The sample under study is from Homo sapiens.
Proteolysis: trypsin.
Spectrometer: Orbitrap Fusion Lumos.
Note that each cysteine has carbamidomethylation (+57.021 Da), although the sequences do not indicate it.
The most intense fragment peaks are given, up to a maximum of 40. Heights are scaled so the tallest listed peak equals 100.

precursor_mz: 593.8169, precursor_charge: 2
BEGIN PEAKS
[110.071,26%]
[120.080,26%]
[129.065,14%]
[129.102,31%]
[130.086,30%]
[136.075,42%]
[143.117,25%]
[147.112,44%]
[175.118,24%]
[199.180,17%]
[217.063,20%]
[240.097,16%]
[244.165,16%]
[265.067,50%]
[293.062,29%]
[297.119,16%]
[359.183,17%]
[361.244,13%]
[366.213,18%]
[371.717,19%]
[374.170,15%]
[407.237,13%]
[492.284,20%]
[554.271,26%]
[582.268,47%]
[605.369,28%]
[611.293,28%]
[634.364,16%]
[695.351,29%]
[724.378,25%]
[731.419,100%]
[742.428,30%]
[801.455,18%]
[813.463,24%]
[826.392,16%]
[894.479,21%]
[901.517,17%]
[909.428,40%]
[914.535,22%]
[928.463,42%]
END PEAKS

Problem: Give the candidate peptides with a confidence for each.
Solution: {"[-17.0265]-QYVAHIMTLK": 0.99}

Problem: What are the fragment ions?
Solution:
- y(1), 147.11
- y(3), 361.24
- y(4), 492.28
- y(5), 605.37
- y(6), 742.43
- y(6)^2, 371.72
- y(7), 813.46
- y(7)^2, 407.24
- b(3), 374.17
- b(5), 582.27
- b(6), 695.35
- b(7), 826.39
- y(1)-H2O, 129.10
- y(1)-NH3, 130.09
- b(8)-H2O, 909.43
- a(5), 554.27
- Imm-H, 110.07
- Imm-Y, 136.08